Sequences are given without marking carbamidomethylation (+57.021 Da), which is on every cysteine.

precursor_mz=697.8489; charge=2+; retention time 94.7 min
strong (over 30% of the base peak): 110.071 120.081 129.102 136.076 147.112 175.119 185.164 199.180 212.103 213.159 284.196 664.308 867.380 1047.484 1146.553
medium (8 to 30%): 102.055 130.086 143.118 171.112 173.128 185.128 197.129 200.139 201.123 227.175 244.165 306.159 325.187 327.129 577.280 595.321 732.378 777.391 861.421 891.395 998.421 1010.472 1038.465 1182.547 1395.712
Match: VLALMPEESSYR, probability 90%
Mods: none
Monoisotopic mass: 1393.6912 Da
Precursor mass error: -5.7 ppm
Intensity explained: 28%
Cleavages seen: 5 of 11
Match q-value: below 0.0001
Protein: Putative f1 (G4V672)
Location: 33-44
Protein's organism: Schistosoma mansoni
Observed mass: 1393.683 Da
Order taken from the database: V1-L2, P6-Y11
Ion assignments: 867.38 [y7]; 136.08 [imm. Y]; 175.12 [y1]; 213.16 [b2]; 284.20 [b3]; 185.16 [a2]; 1182.55 [y10]; 102.06 [imm. E]; 998.42 [y8]

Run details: The sample was obtained from Schistosoma mansoni. Adult worms perfused from mice at 45 days, fixed in RNAlater, microdissected; sonicated, RapiGest denaturation, reduction/alkylation, trypsin digestion; nano-LC-MS/MS DDA on Q Exactive HF, Orbitrap Fusion (CID/HCD) or Q Exactive (geLC). Recorded for this sample: material: male posterior third (back end); time: adult, 45 days after mouse infection; sex: male. Digestion: trypsin.